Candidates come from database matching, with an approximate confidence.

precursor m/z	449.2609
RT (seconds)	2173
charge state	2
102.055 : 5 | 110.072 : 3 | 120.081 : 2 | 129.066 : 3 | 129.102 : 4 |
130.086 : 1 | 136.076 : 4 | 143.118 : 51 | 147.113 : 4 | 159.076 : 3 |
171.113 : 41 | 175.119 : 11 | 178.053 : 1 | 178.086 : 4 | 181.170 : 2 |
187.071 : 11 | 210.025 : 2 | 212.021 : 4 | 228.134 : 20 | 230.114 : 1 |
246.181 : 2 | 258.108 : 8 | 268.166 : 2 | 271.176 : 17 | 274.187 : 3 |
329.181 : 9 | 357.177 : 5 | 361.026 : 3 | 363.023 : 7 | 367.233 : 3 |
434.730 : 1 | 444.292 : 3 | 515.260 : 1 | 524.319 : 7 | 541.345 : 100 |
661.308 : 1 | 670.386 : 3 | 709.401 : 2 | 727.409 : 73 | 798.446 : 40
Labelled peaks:
541.345 → y5
727.409 → y7
143.118 → a2
171.113 → b2
798.446 → y8
228.134 → b3
271.176 → y5++
175.119 → y1
187.071 → internal GE
329.181 → a4
258.108 → internal AGE
524.319 → y5-NH3
102.055 → imm E
357.177 → b4
444.292 → y4
129.066 → internal AG
670.386 → y6
274.187 → y2
159.076 → internal GE-CO
367.233 → internal PGLV
268.166 → internal PGL
709.401 → y7-H2O
Assignment: VAGEPGLVR [99%]
PTMs: none | Elemental formula: C39H68N12O12 | Theoretical neutral mass: 896.5080 Da | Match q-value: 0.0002 | Organism: Mus musculus | Precursor neutral mass: 896.507 Da

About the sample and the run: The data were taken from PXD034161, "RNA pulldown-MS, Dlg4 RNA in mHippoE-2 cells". Sample source (organism): Mus musculus. The sample: strain: mHippoE-2; material: hippocampal cell line lysate; extract: RNA pulldown, streptavidin-agarose, biotin elution. Digest: trypsin. Data were collected on Q Exactive HF.